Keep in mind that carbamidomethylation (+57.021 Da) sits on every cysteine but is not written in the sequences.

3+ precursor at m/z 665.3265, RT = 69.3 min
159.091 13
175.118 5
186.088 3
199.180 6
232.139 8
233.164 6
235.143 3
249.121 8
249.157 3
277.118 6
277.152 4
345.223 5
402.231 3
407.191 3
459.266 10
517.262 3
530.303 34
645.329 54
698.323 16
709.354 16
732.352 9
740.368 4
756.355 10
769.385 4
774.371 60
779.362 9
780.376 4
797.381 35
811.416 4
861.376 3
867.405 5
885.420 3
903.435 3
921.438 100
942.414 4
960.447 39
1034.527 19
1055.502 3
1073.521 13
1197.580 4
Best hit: FDKGSYVYLFEDANLGR, 99%
Elemental formula: C92H132N22O28
Monoisotopic mass: 1992.9581 Da
Share of listed intensity explained: 81%
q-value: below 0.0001
Source protein: Uncharacterized protein (SMACR_00499, A0A8S9A5G4)
Residues: 33-49
Neutral mass: 1992.958 Da
Order not shown by the fragments: F1-V7
Peak identities: y1 at 175.118 | internal AN at 186.088 | y2 at 232.139 | internal FE-CO at 249.121 | internal YL-CO at 249.157 | internal FE at 277.118 | internal YL at 277.152 | y3 at 345.223 | internal GSYV at 407.191 | y4 at 459.266 | y5 at 530.303 | y6 at 645.329 | y7-H2O at 756.355 | a7 at 769.385 | y7 at 774.371 | b7-H2O at 779.362 | b7 at 797.381 | y8-H2O at 903.435 | y8 at 921.438 | b8 at 960.447 | y9 at 1034.527 | b9 at 1073.521 | y10 at 1197.580

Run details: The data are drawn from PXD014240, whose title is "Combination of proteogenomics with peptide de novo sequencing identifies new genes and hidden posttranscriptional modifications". Sample: Sordaria macrospora. For digestion, trypsin was used.